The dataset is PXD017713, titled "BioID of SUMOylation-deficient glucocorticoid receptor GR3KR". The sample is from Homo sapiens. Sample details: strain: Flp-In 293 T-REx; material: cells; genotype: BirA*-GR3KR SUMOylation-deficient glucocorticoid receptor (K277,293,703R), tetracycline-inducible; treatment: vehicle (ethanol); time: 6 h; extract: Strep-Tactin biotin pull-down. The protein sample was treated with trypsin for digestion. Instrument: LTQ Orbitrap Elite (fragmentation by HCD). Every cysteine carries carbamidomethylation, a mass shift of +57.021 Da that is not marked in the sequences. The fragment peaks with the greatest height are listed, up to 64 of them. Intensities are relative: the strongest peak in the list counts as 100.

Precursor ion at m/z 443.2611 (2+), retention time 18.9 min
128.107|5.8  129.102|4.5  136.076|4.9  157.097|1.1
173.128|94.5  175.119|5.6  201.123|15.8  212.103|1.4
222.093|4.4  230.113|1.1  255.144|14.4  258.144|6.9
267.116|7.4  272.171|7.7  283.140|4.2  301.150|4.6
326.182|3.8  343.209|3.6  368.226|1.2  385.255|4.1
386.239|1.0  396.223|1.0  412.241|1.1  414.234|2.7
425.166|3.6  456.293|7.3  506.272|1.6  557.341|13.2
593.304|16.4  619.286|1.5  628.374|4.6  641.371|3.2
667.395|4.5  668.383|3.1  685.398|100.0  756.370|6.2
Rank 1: TVGATALPR
Reliability: confident
Share of listed intensity explained: 78% | Cleavages seen: 7 of 8 | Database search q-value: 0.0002 | Source protein: T-complex protein 1 subunit theta (CCT8, P50990) | Protein's organism: Homo sapiens | Order taken from the database: T1-V2
Ion assignments: int. VG-CO = 129.102, int. VG = 157.097, a2 = 173.128, y1 = 175.119, b2 = 201.123, int. GAT-H2O = 212.103, int. GAT = 230.113, y2-NH3 = 255.144, b3 = 258.144, y2 = 272.171, int. GATA = 301.150, y3-NH3 = 368.226, y3 = 385.255, y4 = 456.293, y5 = 557.341, y6 = 628.374, y7 = 685.398
Likely interfering peptide: MYSYPAR (2+), giving y3 = 343.209, y4 = 506.272, y5 = 593.304, y6 = 756.370